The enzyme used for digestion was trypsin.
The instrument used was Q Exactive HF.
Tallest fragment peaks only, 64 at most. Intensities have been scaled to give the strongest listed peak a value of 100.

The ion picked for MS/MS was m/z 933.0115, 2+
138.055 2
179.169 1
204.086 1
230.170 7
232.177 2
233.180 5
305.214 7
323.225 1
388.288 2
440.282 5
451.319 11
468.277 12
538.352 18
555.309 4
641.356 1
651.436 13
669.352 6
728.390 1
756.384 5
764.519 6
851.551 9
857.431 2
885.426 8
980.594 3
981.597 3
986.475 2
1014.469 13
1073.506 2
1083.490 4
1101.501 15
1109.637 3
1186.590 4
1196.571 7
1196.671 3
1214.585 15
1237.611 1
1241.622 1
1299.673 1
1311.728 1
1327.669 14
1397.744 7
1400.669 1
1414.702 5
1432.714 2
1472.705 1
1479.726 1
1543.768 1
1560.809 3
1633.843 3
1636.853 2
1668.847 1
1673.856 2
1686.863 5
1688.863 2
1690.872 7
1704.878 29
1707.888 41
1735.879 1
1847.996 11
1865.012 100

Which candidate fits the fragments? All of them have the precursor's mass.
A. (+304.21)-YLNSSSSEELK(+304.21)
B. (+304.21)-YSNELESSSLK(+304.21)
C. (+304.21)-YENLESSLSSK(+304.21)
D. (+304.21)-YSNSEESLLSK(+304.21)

D; (+304.21)-YSNSEESLLSK(+304.21).

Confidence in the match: very strong, 99%
Annotation: 305.214 = intact tag, 440.282 = a(1), 451.319 = y(1), 468.277 = b(1), 538.352 = y(2), 555.309 = b(2), 641.356 = a(3), 651.436 = y(3), 669.352 = b(3), 728.390 = a(4), 756.384 = b(4), 764.519 = y(4), 851.551 = y(5), 857.431 = a(5), 885.426 = b(5), 980.594 = y(6), 981.597 = y(6)+i, 986.475 = a(6), 1014.469 = b(6), 1073.506 = a(7), 1083.490 = b(7)-18, 1101.501 = b(7), 1109.637 = y(7), 1186.590 = a(8), 1196.571 = b(8)-18, 1196.671 = y(8), 1214.585 = b(8), 1299.673 = a(9), 1327.669 = b(9), 1397.744 = y(10), 1414.702 = b(10), 1865.012 = p